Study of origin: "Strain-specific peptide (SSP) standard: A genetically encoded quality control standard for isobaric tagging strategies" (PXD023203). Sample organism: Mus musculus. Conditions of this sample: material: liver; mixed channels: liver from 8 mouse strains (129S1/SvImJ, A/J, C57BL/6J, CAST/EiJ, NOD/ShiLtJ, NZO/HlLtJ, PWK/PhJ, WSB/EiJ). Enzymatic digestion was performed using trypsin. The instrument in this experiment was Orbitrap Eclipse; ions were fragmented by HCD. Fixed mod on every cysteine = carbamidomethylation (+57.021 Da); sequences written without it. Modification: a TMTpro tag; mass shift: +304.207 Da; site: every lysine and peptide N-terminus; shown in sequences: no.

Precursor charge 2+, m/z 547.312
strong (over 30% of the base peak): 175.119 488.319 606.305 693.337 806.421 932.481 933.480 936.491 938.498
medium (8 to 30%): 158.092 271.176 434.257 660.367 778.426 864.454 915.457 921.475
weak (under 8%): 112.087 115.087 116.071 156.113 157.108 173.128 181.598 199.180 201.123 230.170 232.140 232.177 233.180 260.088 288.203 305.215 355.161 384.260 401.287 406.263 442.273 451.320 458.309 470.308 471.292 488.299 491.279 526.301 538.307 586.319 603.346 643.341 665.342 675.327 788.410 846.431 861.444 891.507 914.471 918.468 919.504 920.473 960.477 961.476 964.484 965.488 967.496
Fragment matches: y(1) +R = 175.119; y(2) +L = 288.203; y(3) +L = 401.287; y(4) +S = 488.319; y(5) +D = 603.346; y(6) +G = 660.367; b(1) +E = 434.257; b(2) +G = 491.279; b(3) +D = 606.305; b(4) +S = 693.337; b(5) +L = 806.421; b(6) +L = 919.504; y(1)-18 = 157.108; y(1)-17 = 158.092; y(2)-17 = 271.176; y(3)-17 = 384.260; y(4)-18 = 470.308; y(4)-17 = 471.292; y(5)-17 = 586.319; y(6)-17 = 643.341; b(4)-18 = 675.327; b(5)-18 = 788.410; a(1) = 406.263; a(4) = 665.342; a(5) = 778.426; a(6) = 891.507; precursor-18(2+) = 538.307; SL-28 internal = 173.128; SL internal = 201.123; GDS internal = 260.088; immonium R-17 = 112.087; tag ion = 305.215
Interpretation: EGDSLLR
Certainty: firm, 99%
Theoretical neutral mass: 1092.6100 Da | Matched intensity: 53% | Bonds covered: 6 of 6 | Species: Mus musculus | Precursor neutral mass: 1092.609 Da | Stretches of unproven order: none